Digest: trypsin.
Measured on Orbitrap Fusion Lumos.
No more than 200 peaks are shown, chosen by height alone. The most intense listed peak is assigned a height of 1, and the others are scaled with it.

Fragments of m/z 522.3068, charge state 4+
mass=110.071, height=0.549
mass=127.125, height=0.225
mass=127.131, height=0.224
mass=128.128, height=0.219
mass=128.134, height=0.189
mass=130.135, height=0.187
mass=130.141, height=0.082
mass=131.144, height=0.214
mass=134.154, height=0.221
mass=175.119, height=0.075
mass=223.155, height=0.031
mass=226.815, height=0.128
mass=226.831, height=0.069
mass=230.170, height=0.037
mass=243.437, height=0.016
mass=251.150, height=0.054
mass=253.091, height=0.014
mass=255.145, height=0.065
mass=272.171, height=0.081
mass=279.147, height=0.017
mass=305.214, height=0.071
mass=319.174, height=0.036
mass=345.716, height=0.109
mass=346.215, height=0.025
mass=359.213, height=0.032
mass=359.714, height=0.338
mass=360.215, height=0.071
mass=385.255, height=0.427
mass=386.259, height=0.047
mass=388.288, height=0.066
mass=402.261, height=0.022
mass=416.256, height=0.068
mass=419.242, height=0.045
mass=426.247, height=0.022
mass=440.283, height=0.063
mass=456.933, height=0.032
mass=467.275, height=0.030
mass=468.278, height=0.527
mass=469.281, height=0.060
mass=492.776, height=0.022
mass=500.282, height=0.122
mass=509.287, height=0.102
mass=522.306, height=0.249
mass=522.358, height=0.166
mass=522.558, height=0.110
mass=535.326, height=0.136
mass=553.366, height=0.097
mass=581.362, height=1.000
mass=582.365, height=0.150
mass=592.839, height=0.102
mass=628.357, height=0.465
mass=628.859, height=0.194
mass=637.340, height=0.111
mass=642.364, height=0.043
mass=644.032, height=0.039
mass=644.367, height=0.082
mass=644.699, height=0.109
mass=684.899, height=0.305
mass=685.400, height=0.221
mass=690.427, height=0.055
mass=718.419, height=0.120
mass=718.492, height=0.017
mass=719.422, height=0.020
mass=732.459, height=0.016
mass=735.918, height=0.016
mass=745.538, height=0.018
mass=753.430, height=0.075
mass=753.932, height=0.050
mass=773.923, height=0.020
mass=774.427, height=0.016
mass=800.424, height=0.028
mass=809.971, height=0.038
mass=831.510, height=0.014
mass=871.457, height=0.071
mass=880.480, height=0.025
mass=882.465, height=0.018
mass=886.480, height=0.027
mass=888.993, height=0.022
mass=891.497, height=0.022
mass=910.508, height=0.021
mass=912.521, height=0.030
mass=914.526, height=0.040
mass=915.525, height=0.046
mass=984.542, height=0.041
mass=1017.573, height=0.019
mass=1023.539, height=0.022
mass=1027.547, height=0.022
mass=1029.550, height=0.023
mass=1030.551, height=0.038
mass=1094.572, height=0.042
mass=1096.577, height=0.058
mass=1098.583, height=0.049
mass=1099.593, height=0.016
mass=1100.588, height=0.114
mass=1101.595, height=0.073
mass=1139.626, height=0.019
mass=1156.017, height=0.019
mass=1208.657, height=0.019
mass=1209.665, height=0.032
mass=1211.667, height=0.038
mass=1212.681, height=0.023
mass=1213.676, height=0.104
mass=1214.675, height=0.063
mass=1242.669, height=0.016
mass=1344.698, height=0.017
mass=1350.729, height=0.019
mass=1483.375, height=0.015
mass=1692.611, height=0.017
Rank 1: (tmtpro)-YLHLADK(tmtpro)HDLPR (99%)
Formula: C83[13C]14H154N22[15N]4O24
Calculated monoisotopic mass: 2085.1980 Da
Matched intensity: 77%
Bonds covered: 11 of 11
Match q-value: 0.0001
Observed mass: 2085.198 Da
Order taken from the database: none
Matched peaks:
175.119  y1+
272.171  y2+
385.255  y3+
500.282  y4+
637.340  y5+
319.174  y5++
535.326  y6++
592.839  y7++
628.357  y8++
419.242  y8+++
684.899  y9++
456.933  y9+++
753.430  y10++
809.971  y11++
468.278  b1+
581.362  b2+
718.419  b3+
359.714  b3++
831.510  b4+
416.256  b4++
1017.573  b6+
509.287  b6++
255.145  y2-NH3+
440.283  a1+
553.366  a2+
690.427  a3+
522.306  parent++++
223.155  internal LH-CO
251.150  internal LH
253.091  internal HD
732.459  internal LADK(tmtpro)
800.424  internal DK(tmtpro)HD
110.071  H immonium
305.214  whole tag
127.125  tag reporter
127.131  tag reporter
128.128  tag reporter
128.134  tag reporter
130.135  tag reporter
130.141  tag reporter
131.144  tag reporter
134.154  tag reporter
360.215  b3++ iso1
386.259  y3+ iso1
469.281  b1+ iso1
522.558  parent++++ iso1
582.365  b2+ iso1
628.859  y8++ iso1
685.400  y9++ iso1
719.422  b3+ iso1
753.932  y10++ iso1